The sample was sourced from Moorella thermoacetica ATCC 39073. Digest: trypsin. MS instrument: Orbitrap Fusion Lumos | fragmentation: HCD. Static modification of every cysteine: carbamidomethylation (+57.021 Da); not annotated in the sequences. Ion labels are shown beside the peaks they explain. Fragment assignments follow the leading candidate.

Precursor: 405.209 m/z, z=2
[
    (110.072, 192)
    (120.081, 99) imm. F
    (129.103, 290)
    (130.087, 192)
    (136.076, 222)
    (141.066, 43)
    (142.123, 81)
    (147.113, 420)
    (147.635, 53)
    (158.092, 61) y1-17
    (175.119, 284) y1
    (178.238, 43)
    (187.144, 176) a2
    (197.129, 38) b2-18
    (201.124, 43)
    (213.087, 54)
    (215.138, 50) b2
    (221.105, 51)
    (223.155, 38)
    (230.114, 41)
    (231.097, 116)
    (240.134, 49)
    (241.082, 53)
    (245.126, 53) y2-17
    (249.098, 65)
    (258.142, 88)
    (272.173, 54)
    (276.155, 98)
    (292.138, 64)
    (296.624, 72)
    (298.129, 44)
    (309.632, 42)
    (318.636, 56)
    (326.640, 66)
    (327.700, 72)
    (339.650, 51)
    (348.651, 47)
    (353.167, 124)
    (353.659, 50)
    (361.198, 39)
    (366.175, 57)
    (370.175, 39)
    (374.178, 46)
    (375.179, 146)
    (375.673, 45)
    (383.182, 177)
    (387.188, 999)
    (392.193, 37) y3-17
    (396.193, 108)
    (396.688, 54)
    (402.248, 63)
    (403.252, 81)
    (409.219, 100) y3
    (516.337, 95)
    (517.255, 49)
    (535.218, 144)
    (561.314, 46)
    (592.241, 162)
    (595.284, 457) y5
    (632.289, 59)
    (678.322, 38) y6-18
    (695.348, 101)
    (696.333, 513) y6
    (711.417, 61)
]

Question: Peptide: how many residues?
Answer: The peptide is 7 residues long.

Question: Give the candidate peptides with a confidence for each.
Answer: ITGEFSR (confidence 0.90)

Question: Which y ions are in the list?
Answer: y1, y3, y5 and y6.

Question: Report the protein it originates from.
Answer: Xylose import ATP-binding protein XylG (xylG, Q2RGX2), residues 482 to 488.

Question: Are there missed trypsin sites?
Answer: Missed cleavages: none.